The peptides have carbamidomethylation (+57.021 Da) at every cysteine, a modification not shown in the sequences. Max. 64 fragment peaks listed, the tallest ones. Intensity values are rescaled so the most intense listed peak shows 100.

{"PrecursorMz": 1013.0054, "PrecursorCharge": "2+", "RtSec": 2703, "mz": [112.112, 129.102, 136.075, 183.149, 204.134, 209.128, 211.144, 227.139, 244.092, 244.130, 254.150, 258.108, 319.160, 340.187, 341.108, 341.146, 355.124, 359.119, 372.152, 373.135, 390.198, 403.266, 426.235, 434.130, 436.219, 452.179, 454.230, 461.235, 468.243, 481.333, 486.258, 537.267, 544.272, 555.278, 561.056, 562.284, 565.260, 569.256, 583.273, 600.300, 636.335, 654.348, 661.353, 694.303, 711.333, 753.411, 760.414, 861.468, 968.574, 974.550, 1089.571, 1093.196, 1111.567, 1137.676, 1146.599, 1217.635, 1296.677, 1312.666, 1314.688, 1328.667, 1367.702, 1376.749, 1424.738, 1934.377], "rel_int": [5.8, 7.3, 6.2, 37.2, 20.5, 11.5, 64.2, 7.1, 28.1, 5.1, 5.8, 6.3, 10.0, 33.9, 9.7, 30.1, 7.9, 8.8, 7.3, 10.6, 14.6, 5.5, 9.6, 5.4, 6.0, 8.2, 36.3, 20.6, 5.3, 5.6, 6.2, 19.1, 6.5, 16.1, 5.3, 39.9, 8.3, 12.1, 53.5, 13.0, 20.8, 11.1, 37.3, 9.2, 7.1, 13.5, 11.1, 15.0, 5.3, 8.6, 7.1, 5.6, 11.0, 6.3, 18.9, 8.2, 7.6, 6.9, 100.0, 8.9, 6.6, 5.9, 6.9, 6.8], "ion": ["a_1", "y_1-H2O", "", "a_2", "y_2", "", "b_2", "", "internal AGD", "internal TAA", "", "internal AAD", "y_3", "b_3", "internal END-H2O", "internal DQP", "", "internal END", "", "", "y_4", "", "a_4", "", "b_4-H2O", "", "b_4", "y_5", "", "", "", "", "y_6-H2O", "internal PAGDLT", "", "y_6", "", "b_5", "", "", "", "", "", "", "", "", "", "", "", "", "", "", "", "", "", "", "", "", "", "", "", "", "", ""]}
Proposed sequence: [Delta:H(2)C(2)]-LAENDQPAGDLTVITAADGK
Certainty: 35%
Lower-ranked matches: other, probability 65%
Precursor neutral mass: 2023.996 Da

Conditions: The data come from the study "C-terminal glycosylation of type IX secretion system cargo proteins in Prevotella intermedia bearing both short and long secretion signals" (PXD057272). The sample was obtained from Prevotella intermedia ATCC 25611 = DSM 20706. Sample details: strain: ATCC 25611; medium: brain-heart infusion and tryptic soy broth with hemin, vitamin K and cysteine; time: 24 h growth. Cleavage enzyme: trypsin. The instrument was Orbitrap Fusion Lumos.